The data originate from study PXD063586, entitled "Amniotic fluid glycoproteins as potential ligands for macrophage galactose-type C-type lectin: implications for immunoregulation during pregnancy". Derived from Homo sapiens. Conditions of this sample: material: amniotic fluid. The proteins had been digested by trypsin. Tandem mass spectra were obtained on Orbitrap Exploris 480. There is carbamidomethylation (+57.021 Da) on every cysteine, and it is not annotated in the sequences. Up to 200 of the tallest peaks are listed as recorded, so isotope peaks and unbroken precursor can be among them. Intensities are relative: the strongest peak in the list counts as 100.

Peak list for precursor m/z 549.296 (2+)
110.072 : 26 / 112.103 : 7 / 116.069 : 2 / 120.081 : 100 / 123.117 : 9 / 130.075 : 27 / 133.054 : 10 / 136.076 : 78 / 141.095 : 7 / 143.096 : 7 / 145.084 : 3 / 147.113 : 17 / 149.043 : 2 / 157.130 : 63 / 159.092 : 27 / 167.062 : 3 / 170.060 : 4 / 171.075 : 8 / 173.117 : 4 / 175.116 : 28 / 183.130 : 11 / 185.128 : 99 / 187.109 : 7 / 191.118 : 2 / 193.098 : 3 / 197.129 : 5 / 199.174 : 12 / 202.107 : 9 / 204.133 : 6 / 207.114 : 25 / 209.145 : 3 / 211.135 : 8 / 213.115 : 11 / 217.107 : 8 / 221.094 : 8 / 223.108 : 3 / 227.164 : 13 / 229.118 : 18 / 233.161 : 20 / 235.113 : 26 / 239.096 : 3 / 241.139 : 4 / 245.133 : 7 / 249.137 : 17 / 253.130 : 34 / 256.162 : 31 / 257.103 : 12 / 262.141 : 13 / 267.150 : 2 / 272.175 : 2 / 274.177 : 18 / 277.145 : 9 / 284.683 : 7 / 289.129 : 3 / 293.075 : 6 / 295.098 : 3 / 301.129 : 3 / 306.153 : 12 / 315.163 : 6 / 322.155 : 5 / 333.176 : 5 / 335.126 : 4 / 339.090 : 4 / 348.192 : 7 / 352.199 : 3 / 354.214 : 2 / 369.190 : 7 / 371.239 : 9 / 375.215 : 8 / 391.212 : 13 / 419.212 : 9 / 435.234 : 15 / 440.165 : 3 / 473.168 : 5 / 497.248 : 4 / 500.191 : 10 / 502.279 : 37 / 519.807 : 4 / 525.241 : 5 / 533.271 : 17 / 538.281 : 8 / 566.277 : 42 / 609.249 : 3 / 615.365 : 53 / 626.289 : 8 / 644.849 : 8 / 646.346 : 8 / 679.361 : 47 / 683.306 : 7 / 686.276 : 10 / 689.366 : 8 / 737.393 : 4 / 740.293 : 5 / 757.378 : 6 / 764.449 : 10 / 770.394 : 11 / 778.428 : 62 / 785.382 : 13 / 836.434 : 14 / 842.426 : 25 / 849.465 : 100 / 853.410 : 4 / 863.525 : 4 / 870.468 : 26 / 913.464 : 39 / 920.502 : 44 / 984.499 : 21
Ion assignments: imm(Y) (136.076), a2 (157.130), y1 (175.116), b2 (185.128), b3 (256.162), y2 (322.155), int. AYL (348.192), y3-CH4SO (371.239), y3 (435.234), y4-CH4SO (502.279), y4 (566.277), y5-CH4SO (615.365), y5 (679.361), y6-CH4SO (778.428), y6 (842.426), y7-CH4SO (849.465), y7 (913.464), y8-CH4SO (920.502), y8 (984.499)
Best hit: LAAYLMLM[Oxidation]R [0.98]
PTMs: oxidation on M8; Chemical formula: C49H84N12O12S2; Calculated monoisotopic mass: 1096.5773 Da; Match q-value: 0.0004; Protein match: Apolipoprotein B-100 (APOB, P04114); Position in protein: 559-567; Protein's organism: Homo sapiens; Precursor neutral mass: 1096.577 Da; Stretches of unproven order: none